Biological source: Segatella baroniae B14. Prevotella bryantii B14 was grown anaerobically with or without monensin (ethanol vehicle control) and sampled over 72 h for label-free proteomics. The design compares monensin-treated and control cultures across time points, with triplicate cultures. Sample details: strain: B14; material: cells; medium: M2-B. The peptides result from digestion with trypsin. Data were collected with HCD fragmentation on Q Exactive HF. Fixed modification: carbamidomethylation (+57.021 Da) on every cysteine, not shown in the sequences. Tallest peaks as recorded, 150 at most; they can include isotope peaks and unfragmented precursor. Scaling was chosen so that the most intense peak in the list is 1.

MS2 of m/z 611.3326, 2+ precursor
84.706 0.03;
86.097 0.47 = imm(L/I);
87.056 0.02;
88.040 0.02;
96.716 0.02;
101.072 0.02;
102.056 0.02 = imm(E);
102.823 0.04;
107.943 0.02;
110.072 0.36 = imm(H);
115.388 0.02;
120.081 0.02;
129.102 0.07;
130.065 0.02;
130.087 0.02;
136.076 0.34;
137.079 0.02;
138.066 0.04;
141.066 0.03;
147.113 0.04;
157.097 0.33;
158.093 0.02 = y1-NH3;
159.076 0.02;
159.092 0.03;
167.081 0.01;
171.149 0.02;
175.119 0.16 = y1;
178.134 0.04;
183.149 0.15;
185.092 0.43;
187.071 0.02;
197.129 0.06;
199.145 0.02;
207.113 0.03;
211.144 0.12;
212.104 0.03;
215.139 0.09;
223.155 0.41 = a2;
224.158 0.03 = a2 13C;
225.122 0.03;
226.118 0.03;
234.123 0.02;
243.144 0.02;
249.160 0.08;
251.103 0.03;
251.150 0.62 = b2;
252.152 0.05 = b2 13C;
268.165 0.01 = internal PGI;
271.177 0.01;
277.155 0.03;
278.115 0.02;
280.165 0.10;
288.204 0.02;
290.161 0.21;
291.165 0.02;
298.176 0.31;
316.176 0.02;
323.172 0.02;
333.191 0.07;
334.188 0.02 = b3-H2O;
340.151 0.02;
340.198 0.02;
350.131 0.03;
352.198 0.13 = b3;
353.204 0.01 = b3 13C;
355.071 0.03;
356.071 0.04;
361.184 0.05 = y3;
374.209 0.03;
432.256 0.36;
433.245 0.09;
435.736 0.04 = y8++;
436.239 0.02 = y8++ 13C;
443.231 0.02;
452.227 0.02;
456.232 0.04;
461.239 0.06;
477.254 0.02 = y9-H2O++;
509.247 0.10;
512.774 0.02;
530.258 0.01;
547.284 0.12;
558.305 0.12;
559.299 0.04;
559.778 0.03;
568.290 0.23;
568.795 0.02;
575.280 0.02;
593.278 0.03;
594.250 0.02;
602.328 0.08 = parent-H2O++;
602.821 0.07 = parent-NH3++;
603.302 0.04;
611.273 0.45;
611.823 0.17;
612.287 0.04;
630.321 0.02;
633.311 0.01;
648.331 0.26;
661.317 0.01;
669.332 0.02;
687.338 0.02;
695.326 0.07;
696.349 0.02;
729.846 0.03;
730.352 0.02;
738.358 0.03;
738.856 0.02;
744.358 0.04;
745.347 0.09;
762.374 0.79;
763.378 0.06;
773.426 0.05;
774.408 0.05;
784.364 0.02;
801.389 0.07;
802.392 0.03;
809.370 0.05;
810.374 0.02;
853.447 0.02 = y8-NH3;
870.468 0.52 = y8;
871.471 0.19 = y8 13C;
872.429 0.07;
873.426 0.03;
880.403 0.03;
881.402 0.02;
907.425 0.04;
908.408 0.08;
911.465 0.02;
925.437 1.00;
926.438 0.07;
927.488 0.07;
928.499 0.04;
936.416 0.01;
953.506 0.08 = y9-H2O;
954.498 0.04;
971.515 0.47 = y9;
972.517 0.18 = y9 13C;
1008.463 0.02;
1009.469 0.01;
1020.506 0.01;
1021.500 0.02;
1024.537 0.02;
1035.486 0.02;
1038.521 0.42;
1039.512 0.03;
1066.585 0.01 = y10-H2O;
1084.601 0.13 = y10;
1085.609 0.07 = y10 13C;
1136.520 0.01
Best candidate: HLTPGIIEGER
Reliability: 0.99
Elemental formula: C53H88N16O17
Backbone bonds with an ion: 5 of 10
From protein: TonB-dependent receptor (PBR_1563, D8DTX7)
Species: Segatella baroniae
Measured neutral mass: 1220.651 Da
Residues the ladder does not order: P4-E8, G9-E10